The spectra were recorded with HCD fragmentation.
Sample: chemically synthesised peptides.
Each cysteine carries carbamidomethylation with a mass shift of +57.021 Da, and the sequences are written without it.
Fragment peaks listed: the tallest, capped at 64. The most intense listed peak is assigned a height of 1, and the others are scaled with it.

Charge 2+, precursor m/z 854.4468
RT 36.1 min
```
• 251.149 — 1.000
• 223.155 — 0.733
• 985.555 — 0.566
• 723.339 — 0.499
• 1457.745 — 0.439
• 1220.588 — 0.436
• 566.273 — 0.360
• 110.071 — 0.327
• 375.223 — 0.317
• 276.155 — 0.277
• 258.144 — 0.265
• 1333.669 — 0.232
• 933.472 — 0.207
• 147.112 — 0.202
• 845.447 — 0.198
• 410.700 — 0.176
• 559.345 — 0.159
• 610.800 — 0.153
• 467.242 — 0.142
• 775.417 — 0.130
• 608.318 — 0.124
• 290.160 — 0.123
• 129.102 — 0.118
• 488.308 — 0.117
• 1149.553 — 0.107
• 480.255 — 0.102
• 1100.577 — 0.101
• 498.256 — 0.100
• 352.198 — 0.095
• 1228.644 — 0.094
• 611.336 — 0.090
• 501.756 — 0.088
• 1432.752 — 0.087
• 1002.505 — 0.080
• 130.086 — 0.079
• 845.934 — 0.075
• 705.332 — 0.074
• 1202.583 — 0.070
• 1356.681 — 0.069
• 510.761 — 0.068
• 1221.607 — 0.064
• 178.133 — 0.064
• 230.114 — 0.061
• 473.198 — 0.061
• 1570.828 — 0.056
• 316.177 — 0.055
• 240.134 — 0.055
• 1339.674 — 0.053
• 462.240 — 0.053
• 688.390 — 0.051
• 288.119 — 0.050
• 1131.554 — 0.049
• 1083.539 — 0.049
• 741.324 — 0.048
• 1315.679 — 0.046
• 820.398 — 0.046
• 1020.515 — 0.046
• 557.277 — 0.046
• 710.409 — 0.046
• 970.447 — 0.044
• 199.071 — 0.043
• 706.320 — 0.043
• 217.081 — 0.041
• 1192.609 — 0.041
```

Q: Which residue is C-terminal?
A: It is lysine (K).

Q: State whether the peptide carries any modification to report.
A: Modifications to report: none.

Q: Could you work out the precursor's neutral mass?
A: From (m/z − 1.00728) × 2 we get 1706.879 Da.

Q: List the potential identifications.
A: HLTQQDPLSEAIVEK (99%)

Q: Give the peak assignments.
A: 251.149 b2, 223.155 a2, 985.555 y9, 723.339 b6, 1457.745 y13, 1220.588 b11, 566.273 b10-H2O++, 110.071 Imm-H, 375.223 y3, 276.155 y2, 258.144 y2-H2O, 1333.669 b12, 933.472 b8, 147.112 y1, 845.447 precursor-H2O++, 410.700 b7++, 559.345 y5, 610.800 b11++, 467.242 b8++, 775.417 y7, 608.318 b5, 129.102 y1-H2O, 488.308 y4, 1149.553 b10, 480.255 b4, 1100.577 y10, 498.256 internal PLSEA, 352.198 b3, 1228.644 y11, 611.336 internal PLSEAI, 501.756 b9-H2O++, 1432.752 b13, 1002.505 b9-H2O, 130.086 y1-NH3, 845.934 precursor-NH3++, 705.332 b6-H2O, 1202.583 b11-H2O, 1356.681 y12, 510.761 b9++, 230.114 internal TQ, 473.198 internal TQQD, 1570.828 y14, 1339.674 y12-NH3, 462.240 b4-H2O, 688.390 y6, 288.119 internal SEA, 1131.554 b10-H2O, 820.398 b7, 1020.515 b9, 199.071 internal SE-H2O, 706.320 b6-NH3, 217.081 internal SE

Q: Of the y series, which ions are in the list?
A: y1, y2, y3, y4, y5, y6, y7, y9, y10, y11, y12, y13 and y14.

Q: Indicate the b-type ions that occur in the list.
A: b2, b3, b4, b5, b6, b7, b8, b9, b10, b11, b12 and b13.

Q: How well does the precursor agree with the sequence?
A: That is an error of -2.8 ppm, since the calculated m/z is 854.4492.

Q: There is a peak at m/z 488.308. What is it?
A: m/z 488.308: y4, the last 4 residues (IVEK), charge 1+.